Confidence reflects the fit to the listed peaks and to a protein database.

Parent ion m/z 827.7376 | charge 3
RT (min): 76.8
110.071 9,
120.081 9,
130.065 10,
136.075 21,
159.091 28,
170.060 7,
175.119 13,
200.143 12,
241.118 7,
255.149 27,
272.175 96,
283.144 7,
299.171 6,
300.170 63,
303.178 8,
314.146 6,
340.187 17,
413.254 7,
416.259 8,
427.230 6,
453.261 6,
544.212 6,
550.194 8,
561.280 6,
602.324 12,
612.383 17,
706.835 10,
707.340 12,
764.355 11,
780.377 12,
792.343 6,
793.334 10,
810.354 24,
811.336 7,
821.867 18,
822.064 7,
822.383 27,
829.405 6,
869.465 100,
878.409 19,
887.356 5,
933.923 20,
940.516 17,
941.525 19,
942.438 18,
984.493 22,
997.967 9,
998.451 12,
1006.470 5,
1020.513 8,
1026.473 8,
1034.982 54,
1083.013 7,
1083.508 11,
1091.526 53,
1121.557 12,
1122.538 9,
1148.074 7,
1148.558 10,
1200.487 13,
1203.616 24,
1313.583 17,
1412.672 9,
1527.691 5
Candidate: WLLGQQLDDGSFHDPC[+57.0215]PVIQR
Posterior probability: 99%
Molecular formula: C110H165N31O33S
Cleavages seen: 16 of 20
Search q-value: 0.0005
Precursor neutral mass: 2480.191 Da
Order taken from the database: G10-F12, P15-C16, P17-V18
Explained peaks: 110.07 [H immonium] | 120.08 [F immonium] | 159.09 [W immonium] | 175.12 [y(1)] | 272.18 [a(2)] | 299.17 [int LGQ] | 300.17 [b(2)] | 303.18 [y(2)] | 314.15 [int GQQ] | 413.25 [b(3)] | 416.26 [y(3)] | 427.23 [int LGQQ] | 561.28 [y(9)²⁺] | 612.38 [y(5)] | 706.84 [y(12)²⁺] | 707.34 [y(12)²⁺+i] | 764.36 [y(13)²⁺] | 821.87 [y(14)²⁺] | 822.06 [p-NH3³⁺] | 869.47 [y(7)] | 878.41 [y(15)²⁺] | 933.92 [y(16)-NH3²⁺] | 942.44 [y(16)²⁺] | 984.49 [y(8)] | 997.97 [y(17)-NH3²⁺] | 1006.47 [y(17)²⁺] | 1026.47 [y(18)-NH3²⁺] | 1034.98 [y(18)²⁺] | 1083.01 [y(19)-NH3²⁺] | 1083.51 [y(19)-NH3²⁺+i] | 1091.53 [y(19)²⁺] | 1121.56 [y(9)] | 1148.07 [y(20)²⁺] | 1412.67 [y(12)] | 1527.69 [y(13)]

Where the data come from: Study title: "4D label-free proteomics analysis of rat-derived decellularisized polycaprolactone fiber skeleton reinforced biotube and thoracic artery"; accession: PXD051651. The origin of the sample is Rattus norvegicus. Proteins were proteolysed with trypsin. For these measurements the instrument was Orbitrap Fusion and fragmentation was done by HCD.